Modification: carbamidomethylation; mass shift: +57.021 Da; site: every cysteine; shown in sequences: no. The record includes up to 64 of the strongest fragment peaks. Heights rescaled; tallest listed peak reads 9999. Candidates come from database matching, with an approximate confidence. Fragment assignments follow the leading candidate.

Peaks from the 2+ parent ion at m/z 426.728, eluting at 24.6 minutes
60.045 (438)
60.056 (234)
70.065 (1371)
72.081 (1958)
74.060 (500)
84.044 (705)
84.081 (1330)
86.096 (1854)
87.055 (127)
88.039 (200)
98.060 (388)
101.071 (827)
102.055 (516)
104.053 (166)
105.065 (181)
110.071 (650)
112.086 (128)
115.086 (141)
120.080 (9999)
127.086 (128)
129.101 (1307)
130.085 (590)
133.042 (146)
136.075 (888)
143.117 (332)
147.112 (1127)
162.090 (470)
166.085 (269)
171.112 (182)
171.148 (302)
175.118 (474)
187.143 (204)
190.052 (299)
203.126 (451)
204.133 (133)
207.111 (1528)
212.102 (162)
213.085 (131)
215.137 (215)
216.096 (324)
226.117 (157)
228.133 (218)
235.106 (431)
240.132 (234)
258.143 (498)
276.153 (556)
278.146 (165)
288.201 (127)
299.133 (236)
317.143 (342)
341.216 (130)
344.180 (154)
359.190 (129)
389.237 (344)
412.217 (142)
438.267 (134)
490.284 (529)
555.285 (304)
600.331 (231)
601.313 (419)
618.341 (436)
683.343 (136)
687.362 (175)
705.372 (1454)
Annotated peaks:
147.112  y1 +K
276.153  y2 +E
389.237  y3 +L
490.284  y4 +T
618.341  y5 +Q
705.372  y6 +S
235.106  b2 +FS
129.101  y1-H2O
130.085  y1-NH3
258.143  y2-H2O
600.331  y5-H2O
601.313  y5-NH3
687.362  y6-H2O
207.111  a2
187.143  internal TL-CO
215.137  internal TL
216.096  internal SQ
299.133  internal SQT-H2O
317.143  internal SQT
344.180  internal TLE
60.045  imm S
74.060  imm T
84.044  imm E-H2O
84.081  imm K-NH3
86.096  imm L/I
101.071  imm Q
102.055  imm E
120.080  imm F
Leading candidate: FSQTLEK
Certainty: 99%
Mods: none
Calculated mass: 851.4389 Da
Share of listed intensity explained: 70%
Bond coverage: 6 of 6
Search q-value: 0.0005
Measured neutral mass: 851.441 Da
Residues whose order the peaks leave open: none

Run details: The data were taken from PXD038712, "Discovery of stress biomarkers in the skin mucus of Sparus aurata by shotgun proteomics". Sampled organism(s): Sparus aurata. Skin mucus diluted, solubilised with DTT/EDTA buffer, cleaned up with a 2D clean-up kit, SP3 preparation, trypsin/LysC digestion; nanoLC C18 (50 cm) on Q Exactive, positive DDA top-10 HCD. Recorded for this sample: material: skin mucus; treatment: hypoxia. The digest was prepared with trypsin. The experiment used Q Exactive as its mass spectrometer.